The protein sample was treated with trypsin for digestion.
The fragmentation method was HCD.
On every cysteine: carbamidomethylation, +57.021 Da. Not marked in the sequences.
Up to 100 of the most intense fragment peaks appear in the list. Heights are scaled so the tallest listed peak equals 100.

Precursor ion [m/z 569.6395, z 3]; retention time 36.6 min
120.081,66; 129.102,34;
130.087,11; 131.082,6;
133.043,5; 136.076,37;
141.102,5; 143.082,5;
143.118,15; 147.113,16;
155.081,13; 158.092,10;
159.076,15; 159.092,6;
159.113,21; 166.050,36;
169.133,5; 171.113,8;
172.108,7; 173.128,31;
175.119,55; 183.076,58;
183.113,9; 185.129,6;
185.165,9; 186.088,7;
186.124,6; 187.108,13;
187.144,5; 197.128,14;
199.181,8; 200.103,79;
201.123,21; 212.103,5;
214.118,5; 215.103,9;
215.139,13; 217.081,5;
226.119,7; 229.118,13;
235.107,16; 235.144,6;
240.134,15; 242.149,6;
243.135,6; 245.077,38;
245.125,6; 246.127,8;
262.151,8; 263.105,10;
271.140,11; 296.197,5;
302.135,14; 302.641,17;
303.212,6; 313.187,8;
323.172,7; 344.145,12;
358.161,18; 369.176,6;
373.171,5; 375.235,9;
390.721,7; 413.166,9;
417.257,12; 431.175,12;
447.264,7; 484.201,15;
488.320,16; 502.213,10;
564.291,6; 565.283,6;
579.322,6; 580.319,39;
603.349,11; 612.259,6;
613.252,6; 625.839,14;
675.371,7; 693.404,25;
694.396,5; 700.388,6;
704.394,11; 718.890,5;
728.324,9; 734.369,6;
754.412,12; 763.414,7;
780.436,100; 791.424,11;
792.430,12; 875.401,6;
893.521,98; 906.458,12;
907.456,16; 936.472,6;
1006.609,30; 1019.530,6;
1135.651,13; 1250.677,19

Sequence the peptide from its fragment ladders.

The precursor sits at m/z 569.6395 with charge 3+, so the neutral mass is 1705.897 Da.

y series, read from the C-terminus, starting from water plus a proton (19.018):
y1 175.119: +156.101 = R
y2 303.212: +128.093 = K
y3 417.257: +114.045 = N
y4 580.319: +163.062 = Y
y5 693.404: +113.085 = L/I
y6 780.436: +87.032 = S
y7 893.521: +113.085 = L/I
y8 1006.609: +113.088 = L/I
y9 1135.651: +129.042 = E
y10 1250.677: +115.026 = D
Mass difference, last y ion to MH+: 456.23 = a stretch that the mass alone does not identify

Beginning at a proton (1.007), read the b ions from the N-terminus:
b2 200.103: +199.096 = possibly A + Q
b3 271.140: +71.037 = A

Across the two ladders, b 271.140 to the complement of y 1250.677: 186.09 = possibly W, or S + V

So far the sequence reads <gap 199.096>A<gap 186.09>DELLSLYNKR, with masses in place of the unread parts. I and L are not distinguished.

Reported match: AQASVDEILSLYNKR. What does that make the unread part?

- AQ: calculated 199.096, observed 199.096
- SV: calculated 186.100, observed 186.09
Its calculated mass is 1705.900 Da, and the precursor gives 1705.897.

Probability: 99%
Assigned peaks:
ion	m/z
y6+	780.436
y7+	893.521
b2+	200.103
b2-NH3+	183.076
y1+	175.119
y4+	580.319
int. DE	245.077
immonium Y	136.076
int. LS-CO	173.128
y8+	1006.609
y5+	693.404
int. LS	201.123
int. SV-CO	159.113
y10+	1250.677
int. DEI	358.161
int. AS	159.076
int. SVD	302.135
y10++	625.839
int. EI-CO	215.139
int. SV	187.108
y9+	1135.651
int. SVDE	431.175
y13++	754.412
int. VDE	344.145
y3+	417.257
b3+	271.140
y1-NH3+	158.092
int. VD	215.103
int. LS-H2O	183.113
y7++	447.264
a2+	172.108
y6-NH3+	763.414
y11++	675.371
y6++	390.721
y2+	303.212
int. AS-CO	131.082
int. EI	243.135
int. ASVD	373.171
int. DE-CO	217.081
y12++	718.890